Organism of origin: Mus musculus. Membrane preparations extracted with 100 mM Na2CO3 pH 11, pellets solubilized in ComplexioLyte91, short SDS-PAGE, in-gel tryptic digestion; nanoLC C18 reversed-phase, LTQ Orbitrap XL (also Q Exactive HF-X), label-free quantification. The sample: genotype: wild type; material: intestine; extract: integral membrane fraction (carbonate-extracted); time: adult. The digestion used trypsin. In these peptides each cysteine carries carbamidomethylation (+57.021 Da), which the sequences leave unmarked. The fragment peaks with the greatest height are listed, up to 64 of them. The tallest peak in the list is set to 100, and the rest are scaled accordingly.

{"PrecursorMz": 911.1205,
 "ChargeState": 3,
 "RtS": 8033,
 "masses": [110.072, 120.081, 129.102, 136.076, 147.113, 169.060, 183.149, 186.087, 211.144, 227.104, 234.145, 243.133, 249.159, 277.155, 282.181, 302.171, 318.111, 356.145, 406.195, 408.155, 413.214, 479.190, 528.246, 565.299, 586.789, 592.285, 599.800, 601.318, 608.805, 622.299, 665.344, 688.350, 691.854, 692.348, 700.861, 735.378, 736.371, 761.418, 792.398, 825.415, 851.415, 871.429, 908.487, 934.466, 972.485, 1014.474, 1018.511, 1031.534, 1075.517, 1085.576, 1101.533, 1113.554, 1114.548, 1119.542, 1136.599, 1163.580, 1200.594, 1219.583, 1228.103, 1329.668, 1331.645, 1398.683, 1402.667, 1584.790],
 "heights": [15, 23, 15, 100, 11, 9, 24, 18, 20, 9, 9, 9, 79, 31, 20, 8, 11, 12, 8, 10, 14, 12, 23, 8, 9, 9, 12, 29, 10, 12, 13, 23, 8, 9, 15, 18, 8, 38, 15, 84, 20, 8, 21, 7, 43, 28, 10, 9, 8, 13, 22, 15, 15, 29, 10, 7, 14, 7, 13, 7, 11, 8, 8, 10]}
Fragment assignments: y(1) (147.11); y(2) (234.15); y(5) (565.30); y(7) (825.42); y(7)^2 (413.21); y(8) (972.49); y(9) (1085.58); y(10) (1200.59); y(11) (1331.65); y(12) (1402.67); b(2) (186.09); b(6) (622.30); b(7) (735.38); b(8) (792.40); b(10) (1018.51); b(11) (1119.54); b(12)^2 (608.81); b(13) (1329.67); b(13)^2 (665.34); b(14)^2 (700.86); y(1)-H2O (129.10); y(7)-CH4SO (761.42); y(8)-CH4SO (908.49); y(10)-CH4SO (1136.60); y(10)-NH3^2 (592.29); b(2)-NH3 (169.06); b(9)-H2O (871.43); b(11)-H2O (1101.53); b(12)-H2O^2 (599.80); b(14)-H2O^2 (691.85); b(14)-NH3^2 (692.35); b(20)-NH3^2 (1075.52); internal-PL-CO (183.15); internal-PL (211.14); internal-PE (227.10); internal-LE (243.13); internal-PLA (282.18); internal-AMD (318.11); internal-PLAMD (528.25); Imm-H (110.07); Imm-F (120.08); Imm-Y (136.08)
Best hit: GQLEGHLGPETPLAMDLFPYM(ox)ALSK, near certain, 99%
Modified residues: oxidation on M21; Monoisotopic mass: 2730.3397 Da; Bonds covered: 16 of 24; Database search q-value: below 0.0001; Organism: Mus musculus; Observed mass: 2730.340 Da; Residues whose order the peaks leave open: G1-Q2, L3-H6, P9-E10, P19-Y20, M21-L23